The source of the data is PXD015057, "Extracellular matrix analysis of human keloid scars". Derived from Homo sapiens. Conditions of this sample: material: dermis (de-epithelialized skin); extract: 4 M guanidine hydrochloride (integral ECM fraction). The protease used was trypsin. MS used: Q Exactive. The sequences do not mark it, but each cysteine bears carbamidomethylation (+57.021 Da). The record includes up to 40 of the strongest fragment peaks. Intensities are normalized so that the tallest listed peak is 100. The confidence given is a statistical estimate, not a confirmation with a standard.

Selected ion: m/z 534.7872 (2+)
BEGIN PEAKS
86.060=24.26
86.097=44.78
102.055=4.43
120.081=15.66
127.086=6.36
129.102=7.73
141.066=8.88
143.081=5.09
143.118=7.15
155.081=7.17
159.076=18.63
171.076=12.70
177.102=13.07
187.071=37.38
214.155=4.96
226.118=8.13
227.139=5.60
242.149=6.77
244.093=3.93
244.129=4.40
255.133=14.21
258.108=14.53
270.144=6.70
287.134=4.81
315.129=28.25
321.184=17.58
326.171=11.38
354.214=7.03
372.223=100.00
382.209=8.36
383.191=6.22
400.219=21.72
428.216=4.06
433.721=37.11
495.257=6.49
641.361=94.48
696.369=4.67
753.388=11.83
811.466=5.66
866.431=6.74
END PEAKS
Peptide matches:
1. GEAGIP[+15.9949]GVPGAK (40%)
Observed mass: 1067.560 Da
Assigned peaks:
ion	m/z
y4	372.223
y7 +P[+15.9949]GV	641.361
y7 2+	321.184
y9 +GI	811.466
b2 +GE	187.071
b3 +A	258.108
b4 +G	315.129
b5 +I	428.216
y1-H2O	129.102
y4-H2O	354.214
a2	159.076
a4	287.134
a5	400.219
int. PG-CO	127.086
int. P[+15.9949]G-CO	143.081
int. PG	155.081
int. P[+15.9949]G	171.076
int. PGA	226.118
int. IP[+15.9949]	227.139
int. AGI	242.149
int. P[+15.9949]GV	270.144
int. P[+15.9949]GVPGA	495.257
imm. L/I	86.097
imm. E	102.055